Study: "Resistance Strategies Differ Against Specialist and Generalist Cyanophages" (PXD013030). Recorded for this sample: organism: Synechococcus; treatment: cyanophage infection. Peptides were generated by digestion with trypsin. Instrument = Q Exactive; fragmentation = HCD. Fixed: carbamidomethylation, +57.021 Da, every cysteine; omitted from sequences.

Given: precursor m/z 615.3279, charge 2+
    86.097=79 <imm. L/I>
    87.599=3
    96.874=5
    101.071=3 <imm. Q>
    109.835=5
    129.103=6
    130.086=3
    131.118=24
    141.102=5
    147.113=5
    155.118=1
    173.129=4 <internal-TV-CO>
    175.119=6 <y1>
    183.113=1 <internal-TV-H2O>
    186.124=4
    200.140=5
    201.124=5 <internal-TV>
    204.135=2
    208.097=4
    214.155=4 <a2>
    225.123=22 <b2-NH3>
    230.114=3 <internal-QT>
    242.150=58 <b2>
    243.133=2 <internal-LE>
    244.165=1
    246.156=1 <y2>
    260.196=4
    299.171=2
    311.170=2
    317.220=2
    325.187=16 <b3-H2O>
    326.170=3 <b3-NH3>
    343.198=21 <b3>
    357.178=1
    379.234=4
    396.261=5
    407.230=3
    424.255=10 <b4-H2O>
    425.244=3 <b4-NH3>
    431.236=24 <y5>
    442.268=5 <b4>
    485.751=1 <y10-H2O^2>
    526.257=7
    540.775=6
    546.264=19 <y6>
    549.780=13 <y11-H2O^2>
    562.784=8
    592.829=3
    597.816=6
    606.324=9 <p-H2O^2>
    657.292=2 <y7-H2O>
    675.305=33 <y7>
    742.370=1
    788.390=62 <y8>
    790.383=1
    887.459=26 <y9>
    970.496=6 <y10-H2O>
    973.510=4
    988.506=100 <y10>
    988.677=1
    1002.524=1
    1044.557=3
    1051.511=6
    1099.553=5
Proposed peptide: IQTVLEDGGAAR (confident, 99%)
Calculated monoisotopic mass: 1228.6412 Da | Explained intensity: 78% | Bonds covered: 8 of 11 | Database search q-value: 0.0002 | Order not shown by the fragments: I1-Q2, G8-A10